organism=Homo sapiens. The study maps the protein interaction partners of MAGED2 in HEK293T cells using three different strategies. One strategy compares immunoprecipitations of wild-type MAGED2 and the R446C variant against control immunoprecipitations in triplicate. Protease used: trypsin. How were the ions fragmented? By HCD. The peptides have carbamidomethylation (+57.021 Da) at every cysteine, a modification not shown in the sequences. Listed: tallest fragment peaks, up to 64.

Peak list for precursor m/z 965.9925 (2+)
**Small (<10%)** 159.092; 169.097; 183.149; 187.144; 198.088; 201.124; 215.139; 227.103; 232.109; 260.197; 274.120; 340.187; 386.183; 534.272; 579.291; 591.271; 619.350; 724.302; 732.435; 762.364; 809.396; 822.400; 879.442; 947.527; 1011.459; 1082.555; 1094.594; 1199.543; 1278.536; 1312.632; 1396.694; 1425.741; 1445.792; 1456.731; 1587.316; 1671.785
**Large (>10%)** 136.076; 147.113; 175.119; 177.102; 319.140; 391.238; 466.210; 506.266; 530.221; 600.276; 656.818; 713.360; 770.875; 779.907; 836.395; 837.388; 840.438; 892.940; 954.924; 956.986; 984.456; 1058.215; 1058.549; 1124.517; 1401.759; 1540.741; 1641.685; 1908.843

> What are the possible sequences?
1. REEDGHLFSQLLDMLK | 99%

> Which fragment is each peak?
y1 = 147.113; y2 = 260.197; y3 = 391.238; y4 = 506.266; b4 = 530.221; b10-H2O²⁺ = 591.271; b10²⁺ = 600.276; y5 = 619.350; b11²⁺ = 656.818; b12²⁺ = 713.360; b6 = 724.302; y6 = 732.435; b13-NH3²⁺ = 762.364; b13²⁺ = 770.875; a7 = 809.396; b14²⁺ = 836.395; b7 = 837.388; b15²⁺ = 892.940; y8 = 947.527; p-H2O²⁺ = 956.986; b8 = 984.456; y9 = 1094.594; b10 = 1199.543; b11 = 1312.632; y12 = 1401.759; b13 = 1540.741; b14 = 1671.785

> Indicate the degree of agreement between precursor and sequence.
The m/z should be 965.9882 in theory, so the error is +4.5 ppm.

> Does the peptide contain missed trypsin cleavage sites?
Missed cleavages: 1; C-terminal to R1.

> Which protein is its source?
RNA helicase aquarius (AQR, O60306), residues 291 to 306.